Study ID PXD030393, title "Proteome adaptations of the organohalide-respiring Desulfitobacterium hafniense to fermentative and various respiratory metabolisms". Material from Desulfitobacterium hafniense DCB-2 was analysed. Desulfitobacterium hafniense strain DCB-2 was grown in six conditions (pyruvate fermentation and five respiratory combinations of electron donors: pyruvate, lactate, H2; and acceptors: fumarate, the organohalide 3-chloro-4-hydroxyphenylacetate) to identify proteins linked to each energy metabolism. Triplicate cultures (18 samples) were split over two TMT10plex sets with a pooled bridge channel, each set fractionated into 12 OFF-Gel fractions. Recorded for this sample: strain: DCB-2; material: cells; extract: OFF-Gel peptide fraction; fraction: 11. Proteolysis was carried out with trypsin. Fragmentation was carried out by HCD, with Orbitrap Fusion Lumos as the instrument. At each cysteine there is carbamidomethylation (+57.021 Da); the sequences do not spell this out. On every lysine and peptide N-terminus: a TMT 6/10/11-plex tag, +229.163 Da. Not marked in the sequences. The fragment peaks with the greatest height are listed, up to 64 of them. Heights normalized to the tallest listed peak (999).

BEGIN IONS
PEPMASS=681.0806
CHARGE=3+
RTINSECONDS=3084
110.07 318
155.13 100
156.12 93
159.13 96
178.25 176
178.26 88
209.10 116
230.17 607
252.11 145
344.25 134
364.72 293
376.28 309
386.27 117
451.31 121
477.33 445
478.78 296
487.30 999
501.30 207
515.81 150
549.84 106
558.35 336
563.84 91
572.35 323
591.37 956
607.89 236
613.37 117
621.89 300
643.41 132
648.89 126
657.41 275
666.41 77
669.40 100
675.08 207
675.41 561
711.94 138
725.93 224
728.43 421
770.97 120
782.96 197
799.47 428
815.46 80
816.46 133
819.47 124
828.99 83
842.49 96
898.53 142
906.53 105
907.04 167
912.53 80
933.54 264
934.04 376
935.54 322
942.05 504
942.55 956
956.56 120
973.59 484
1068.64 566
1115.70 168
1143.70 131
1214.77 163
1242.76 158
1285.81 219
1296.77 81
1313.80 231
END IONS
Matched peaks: 376.28 is y_1 +K, 477.33 is y_2 +T, 591.37 is y_3 +N, 728.43 is y_4 +H, 364.72 is y_4++, 799.47 is y_5 +A, 898.53 is y_6 +V, 1068.64 is y_8 +GI, 770.97 is y_10++ +KD, 386.27 is b_1 +R, 501.30 is b_2 +D, 973.59 is b_4 +KD, 487.30 is b_4++, 515.81 is b_5++ +G, 1143.70 is b_6 +I, 572.35 is b_6++, 1242.76 is b_7 +V, 621.89 is b_7++, 1313.80 is b_8 +A, 657.41 is b_8++, 725.93 is b_9++ +H, 782.96 is b_10++ +N, 819.47 is y_11-H2O++, 956.56 is b_4-NH3, 478.78 is b_4-NH3++, 563.84 is b_6-NH3++, 613.37 is b_7-NH3++, 1296.77 is b_8-NH3, 648.89 is b_8-NH3++, 1115.70 is a_6, 1214.77 is a_7, 1285.81 is a_8, 675.08 is parent-H2O+++, 675.41 is parent-NH3+++, 209.10 is int. AH, 252.11 is int. HN, 110.07 is immonium H, 230.17 is whole tag
Best candidate: RDKDGIVAHNTK, 99%
Explained intensity: 68%
Cleavages seen: 10 of 11
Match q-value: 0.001
Taxon: Desulfitobacterium hafniense
Precursor neutral mass: 2040.220 Da
Residues the ladder does not order: K3-D4